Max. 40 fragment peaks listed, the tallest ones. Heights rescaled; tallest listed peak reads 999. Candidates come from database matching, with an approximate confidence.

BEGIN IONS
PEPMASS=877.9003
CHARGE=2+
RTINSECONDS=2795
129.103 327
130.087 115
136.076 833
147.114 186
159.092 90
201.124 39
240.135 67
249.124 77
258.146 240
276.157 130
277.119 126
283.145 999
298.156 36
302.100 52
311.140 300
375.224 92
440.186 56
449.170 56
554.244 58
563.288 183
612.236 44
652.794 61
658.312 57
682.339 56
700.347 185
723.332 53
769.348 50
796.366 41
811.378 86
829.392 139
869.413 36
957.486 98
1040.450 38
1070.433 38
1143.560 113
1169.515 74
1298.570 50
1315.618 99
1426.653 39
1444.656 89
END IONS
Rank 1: YFEGDWKEHGMVEK (prob. 99%)
Calculated monoisotopic mass: 1753.7770 Da; Mass error: +5.1 ppm; Share of listed intensity explained: 89%; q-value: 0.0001; Organism: Kuenenia stuttgartiensis; Measured neutral mass: 1753.786 Da
Matched peaks: y1-H2O = 129.103; y1-NH3 = 130.087; imm Y = 136.076; y1 = 147.114; imm W = 159.092; int. FE-CO = 249.124; y2-H2O = 258.146; y2 = 276.157; int. FE = 277.119; a2 = 283.145; int. EGD = 302.100; b2 = 311.140; y3 = 375.224; b3 = 440.186; int. FEGD = 449.170; y5 = 563.288; b5 = 612.236; y11^2 = 658.312; y6-H2O = 682.339; y6 = 700.347; y13^2 = 796.366; y7-H2O = 811.378; y7 = 829.392; y8 = 957.486; y9 = 1143.560; y11 = 1315.618; y12-H2O = 1426.653; y12 = 1444.656

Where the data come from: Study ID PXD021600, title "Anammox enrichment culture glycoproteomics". Species in the dataset: Candidatus Kuenenia stuttgartensis and Candidatus Brocadia sapporoensis. The sample: material: enrichment culture biomass. Digested with trypsin. Tandem mass spectra were obtained on Q Exactive by means of HCD fragmentation.